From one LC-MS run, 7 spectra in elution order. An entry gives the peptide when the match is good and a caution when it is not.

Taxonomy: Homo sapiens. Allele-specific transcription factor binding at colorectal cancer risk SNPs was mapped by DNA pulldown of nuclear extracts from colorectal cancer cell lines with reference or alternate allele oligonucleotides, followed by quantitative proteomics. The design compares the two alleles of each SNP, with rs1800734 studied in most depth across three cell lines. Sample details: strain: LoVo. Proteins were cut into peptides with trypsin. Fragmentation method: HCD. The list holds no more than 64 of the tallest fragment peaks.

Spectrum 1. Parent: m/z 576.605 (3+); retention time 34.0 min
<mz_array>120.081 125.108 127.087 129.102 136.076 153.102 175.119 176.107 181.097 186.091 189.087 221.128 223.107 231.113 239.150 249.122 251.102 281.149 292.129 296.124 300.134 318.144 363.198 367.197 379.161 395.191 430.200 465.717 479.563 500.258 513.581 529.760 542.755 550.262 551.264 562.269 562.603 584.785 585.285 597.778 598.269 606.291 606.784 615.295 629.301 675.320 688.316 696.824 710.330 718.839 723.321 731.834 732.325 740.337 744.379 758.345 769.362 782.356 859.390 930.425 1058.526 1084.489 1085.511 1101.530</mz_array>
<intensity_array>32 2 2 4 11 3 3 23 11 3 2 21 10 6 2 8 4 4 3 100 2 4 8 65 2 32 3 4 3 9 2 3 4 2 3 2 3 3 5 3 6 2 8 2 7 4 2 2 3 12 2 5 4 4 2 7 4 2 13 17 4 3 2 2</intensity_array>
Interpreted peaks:
120.081 → imm. F
136.076 → imm. Y
175.119 → y(1)
292.129 → b(2)
363.198 → y(3)
379.161 → b(3)
430.200 → y(7)^2
465.717 → y(8)^2
479.563 → y(12)^3
500.258 → y(4)
529.760 → y(9)^2
550.262 → b(9)^2
584.785 → y(10)-H2O^2
585.285 → y(10)-NH3^2
629.301 → y(5)
675.320 → y(11)^2
710.330 → y(12)-NH3^2
718.839 → y(12)^2
740.337 → y(6)-H2O
758.345 → y(6)
769.362 → y(13)^2
859.390 → y(7)
930.425 → y(8)
1058.526 → y(9)
Top candidate: (carb)-FTSYQKATEEHSTR
Confidence: 0.99
Modifications: carbamylation on the N-terminus
Monoisotopic mass: 1726.7911 Da

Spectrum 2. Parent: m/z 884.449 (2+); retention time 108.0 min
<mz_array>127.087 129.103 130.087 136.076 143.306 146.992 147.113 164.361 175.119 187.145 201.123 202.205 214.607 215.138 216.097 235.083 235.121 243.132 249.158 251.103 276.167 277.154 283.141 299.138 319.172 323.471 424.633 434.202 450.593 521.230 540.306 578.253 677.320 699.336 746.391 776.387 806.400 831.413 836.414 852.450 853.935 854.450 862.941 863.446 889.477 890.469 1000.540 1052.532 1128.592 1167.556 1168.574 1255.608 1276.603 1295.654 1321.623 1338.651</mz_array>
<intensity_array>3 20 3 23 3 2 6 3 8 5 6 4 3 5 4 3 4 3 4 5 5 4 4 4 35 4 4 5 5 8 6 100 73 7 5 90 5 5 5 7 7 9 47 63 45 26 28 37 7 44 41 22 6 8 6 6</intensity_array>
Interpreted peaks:
129.103 → a(1)
136.076 → imm. Y
175.119 → y(1)
216.097 → TGG internal
249.158 → YI-CO internal
277.154 → YI internal
319.172 → y(3)
434.202 → y(4)
521.230 → y(5)
578.253 → y(6)
677.320 → y(7)
699.336 → b(7)-NH3
776.387 → y(8)
806.400 → y(16)^2
889.477 → y(9)
1052.532 → y(10)
1167.556 → y(11)
1295.654 → y(12)
Top candidate: (carb)-LTGGTKDYIVVGSDSGR
Confidence: 0.99
Modifications: carbamylation on the N-terminus
Monoisotopic mass: 1766.8799 Da

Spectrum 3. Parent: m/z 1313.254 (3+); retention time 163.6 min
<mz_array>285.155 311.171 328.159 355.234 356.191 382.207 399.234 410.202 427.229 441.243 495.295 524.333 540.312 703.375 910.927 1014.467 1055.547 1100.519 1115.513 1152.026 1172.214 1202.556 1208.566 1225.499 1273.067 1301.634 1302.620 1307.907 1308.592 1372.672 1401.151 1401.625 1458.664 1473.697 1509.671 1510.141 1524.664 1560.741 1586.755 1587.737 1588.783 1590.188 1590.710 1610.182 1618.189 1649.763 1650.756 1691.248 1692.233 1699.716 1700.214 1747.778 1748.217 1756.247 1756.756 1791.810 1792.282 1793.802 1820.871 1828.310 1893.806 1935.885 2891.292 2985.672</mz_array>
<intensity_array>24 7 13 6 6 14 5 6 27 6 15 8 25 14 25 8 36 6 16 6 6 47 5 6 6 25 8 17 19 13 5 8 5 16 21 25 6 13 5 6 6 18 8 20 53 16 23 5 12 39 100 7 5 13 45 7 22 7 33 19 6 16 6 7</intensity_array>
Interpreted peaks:
285.155 → b(3)
328.159 → GQAA internal
356.191 → b(4)
399.234 → a(5)
410.202 → b(5)-NH3
427.229 → b(5)
524.333 → y(4)
540.312 → b(6)
703.375 → b(7)
910.927 → y(17)^2
1014.467 → y(9)
1100.519 → y(21)^2
1115.513 → y(10)
1202.556 → y(11)
1301.634 → y(12)
1372.672 → y(13)
1401.151 → y(26)^2
1473.697 → y(14)
1509.671 → y(28)^2
1560.741 → y(15)
1618.189 → y(30)^2
1699.716 → y(31)^2
1700.214 → y(31)^2+i
1747.778 → y(32)-NH3^2
1756.247 → y(32)^2
1756.756 → y(32)^2+i
1791.810 → y(33)^2
1820.871 → y(17)
Top candidate: VGQAALYGC(cam)GC(cam)WAENTGAHNPYSTAVSTSGC(cam)GEHLVR
Confidence: 0.90
Modifications: carbamidomethylation on C9, carbamidomethylation on C11 and carbamidomethylation on C31
Monoisotopic mass: 3936.7366 Da

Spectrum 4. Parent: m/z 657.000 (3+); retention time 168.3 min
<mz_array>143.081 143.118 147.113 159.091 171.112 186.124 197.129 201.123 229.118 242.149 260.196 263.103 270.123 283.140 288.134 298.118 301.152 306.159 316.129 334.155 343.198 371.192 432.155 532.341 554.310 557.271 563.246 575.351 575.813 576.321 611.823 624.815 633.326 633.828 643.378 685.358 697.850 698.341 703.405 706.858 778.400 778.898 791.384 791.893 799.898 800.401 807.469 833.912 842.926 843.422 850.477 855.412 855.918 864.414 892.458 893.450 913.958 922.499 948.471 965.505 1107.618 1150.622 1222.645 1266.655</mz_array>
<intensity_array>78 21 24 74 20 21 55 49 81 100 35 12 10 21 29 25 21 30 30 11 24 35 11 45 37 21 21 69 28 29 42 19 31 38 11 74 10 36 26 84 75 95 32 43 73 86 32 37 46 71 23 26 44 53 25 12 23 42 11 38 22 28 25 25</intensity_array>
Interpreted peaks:
143.081 → b(2)
143.118 → AV-CO internal
147.113 → y(1)
159.091 → imm. W
171.112 → AV internal
186.124 → GK internal
201.123 → VE-CO internal
229.118 → VE internal
242.149 → b(3)
260.196 → y(2)
263.103 → FD internal
288.134 → EW-CO internal
298.118 → EW-H2O internal
301.152 → DGK internal
306.159 → WF-CO internal
316.129 → EW internal
334.155 → WF internal
343.198 → y(6)-H2O^2
371.192 → b(4)
557.271 → b(5)
575.351 → y(5)
575.813 → y(10)^2
624.815 → y(11)-NH3^2
633.326 → y(11)^2
633.828 → y(11)^2+i
697.850 → y(12)-H2O^2
698.341 → y(12)-NH3^2
703.405 → y(6)
706.858 → y(12)^2
791.384 → y(13)-NH3^2
799.898 → y(13)^2
800.401 → y(13)^2+i
850.477 → y(7)
855.918 → y(14)-NH3^2
864.414 → y(14)^2
913.958 → y(15)^2
948.471 → y(8)-NH3
965.505 → y(8)
1150.622 → y(10)
Top candidate: AAVEWFDGKDFQGSK(carb)LK
Confidence: 0.60
Could also be: (carb)-AAVEWFDGKDFQGSKLK - 0.25; AAVEWFDGK(carb)DFQGSKLK - 0.10
Too few site-determining ions to place the modification firmly.

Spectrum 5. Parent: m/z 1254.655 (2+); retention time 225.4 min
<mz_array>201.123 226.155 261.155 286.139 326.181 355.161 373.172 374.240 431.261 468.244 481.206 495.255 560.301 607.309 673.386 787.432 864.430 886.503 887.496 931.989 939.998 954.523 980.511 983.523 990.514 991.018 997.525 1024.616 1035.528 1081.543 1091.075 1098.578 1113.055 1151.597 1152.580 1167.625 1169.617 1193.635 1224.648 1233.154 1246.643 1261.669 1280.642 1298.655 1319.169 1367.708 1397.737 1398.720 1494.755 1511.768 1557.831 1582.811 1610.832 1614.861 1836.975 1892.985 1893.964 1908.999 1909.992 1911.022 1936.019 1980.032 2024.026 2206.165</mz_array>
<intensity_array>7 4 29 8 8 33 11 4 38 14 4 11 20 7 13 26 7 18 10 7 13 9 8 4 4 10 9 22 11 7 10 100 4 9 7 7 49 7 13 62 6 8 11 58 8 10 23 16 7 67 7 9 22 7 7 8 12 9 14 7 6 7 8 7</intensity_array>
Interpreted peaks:
201.123 → IS internal
261.155 → y(3)
286.139 → b(3)
326.181 → GPK(carb) internal
355.161 → b(4)-H2O
373.172 → b(4)
374.240 → y(4)
431.261 → y(5)
468.244 → b(5)-H2O
560.301 → y(6)
673.386 → y(7)
787.432 → y(8)
886.503 → y(9)
939.998 → y(18)^2
980.511 → b(10)-NH3
983.523 → y(10)-H2O
997.525 → b(10)
1081.543 → y(11)-NH3
1098.578 → y(11)
1151.597 → y(12)-H2O
1152.580 → y(12)-NH3
1169.617 → y(12)
1280.642 → y(13)-H2O
1298.655 → y(13)
1397.737 → y(14)
1494.755 → y(15)-NH3
1511.768 → y(15)
1610.832 → y(16)
1936.019 → y(19)
Top candidate: GDISISGPK(carb)VNVEAPDVNLEGLGGK
Confidence: 0.99
Modifications: carbamylation on K9
Monoisotopic mass: 2507.2867 Da

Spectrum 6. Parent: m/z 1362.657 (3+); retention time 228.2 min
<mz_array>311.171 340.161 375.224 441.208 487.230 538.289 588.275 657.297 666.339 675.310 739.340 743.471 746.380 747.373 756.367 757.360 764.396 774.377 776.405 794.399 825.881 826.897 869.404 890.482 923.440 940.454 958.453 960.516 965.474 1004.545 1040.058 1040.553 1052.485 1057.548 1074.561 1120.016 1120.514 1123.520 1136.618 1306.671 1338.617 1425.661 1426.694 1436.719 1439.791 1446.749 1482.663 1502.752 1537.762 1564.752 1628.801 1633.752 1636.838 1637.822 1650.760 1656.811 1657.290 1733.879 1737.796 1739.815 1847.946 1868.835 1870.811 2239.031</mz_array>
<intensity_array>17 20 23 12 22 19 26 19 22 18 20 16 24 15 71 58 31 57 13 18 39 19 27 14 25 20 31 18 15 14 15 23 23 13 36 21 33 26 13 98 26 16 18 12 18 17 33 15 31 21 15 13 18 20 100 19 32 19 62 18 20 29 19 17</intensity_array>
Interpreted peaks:
311.171 → PVN internal
340.161 → PQN internal
375.224 → y(3)
441.208 → b(4)
487.230 → PQNF internal
538.289 → y(4)
588.275 → b(5)
657.297 → b(6)-H2O
666.339 → y(5)
675.310 → b(6)
746.380 → a(7)
756.367 → b(7)-H2O
757.360 → b(7)-NH3
774.377 → b(7)
776.405 → y(6)-H2O
794.399 → y(6)
825.881 → y(15)^2
869.404 → y(16)^2
923.440 → y(7)
940.454 → b(9)-H2O
958.453 → b(9)
1052.485 → y(8)
1120.016 → y(21)^2
1120.514 → y(21)^2+i
1123.520 → y(9)
1338.617 → y(11)
1425.661 → y(12)
1436.719 → b(14)
1482.663 → y(13)
1537.762 → b(15)
1564.752 → y(30)^2
1633.752 → y(15)-NH3
1650.760 → y(15)
1656.811 → y(32)^2
1733.879 → b(17)
1737.796 → y(16)
1847.946 → b(18)
1868.835 → y(17)
2239.031 → y(21)
Top candidate: TPQNFSVPSPGPLNTPVNPSSVMSPAGSSQAEEQQYLDK
Confidence: 0.99
Modifications: none
Monoisotopic mass: 4084.9324 Da

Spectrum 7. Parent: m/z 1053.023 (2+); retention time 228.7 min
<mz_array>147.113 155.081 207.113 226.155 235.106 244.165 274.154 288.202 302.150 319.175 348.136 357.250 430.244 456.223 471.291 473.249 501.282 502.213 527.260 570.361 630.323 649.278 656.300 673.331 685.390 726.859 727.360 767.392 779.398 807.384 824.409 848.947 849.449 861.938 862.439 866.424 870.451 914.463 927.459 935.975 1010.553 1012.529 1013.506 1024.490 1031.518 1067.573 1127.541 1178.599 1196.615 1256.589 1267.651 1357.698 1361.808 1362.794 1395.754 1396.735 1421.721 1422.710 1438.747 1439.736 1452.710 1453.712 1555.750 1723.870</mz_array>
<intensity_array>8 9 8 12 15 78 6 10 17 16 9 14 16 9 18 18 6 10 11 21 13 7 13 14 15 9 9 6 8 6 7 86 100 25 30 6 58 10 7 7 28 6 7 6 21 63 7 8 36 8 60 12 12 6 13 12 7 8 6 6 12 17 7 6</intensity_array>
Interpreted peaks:
147.113 → y(1)
155.081 → PG internal
207.113 → a(2)
226.155 → y(2)-H2O
235.106 → b(2)
244.165 → y(2)
302.150 → PGF internal
319.175 → FK(carb) internal
348.136 → b(3)-H2O
357.250 → y(3)
471.291 → y(4)
473.249 → PGFK(carb) internal
502.213 → b(5)-H2O
570.361 → y(5)
649.278 → b(6)-H2O
673.331 → PGFK(carb)AE internal
685.390 → y(6)
861.938 → y(16)-NH3^2
862.439 → y(16)-NH3^2+i
870.451 → y(16)^2
927.459 → y(17)-NH3^2
935.975 → y(17)^2
1010.553 → y(9)
1067.573 → y(10)
1178.599 → y(11)-H2O
1196.615 → y(11)
1267.651 → y(12)
1421.721 → y(13)-NH3
1438.747 → y(13)
Top candidate: FSMPGFK(carb)AEGPEVDVNLPK
Confidence: 0.98
Modifications: carbamylation on K7
Monoisotopic mass: 2104.0299 Da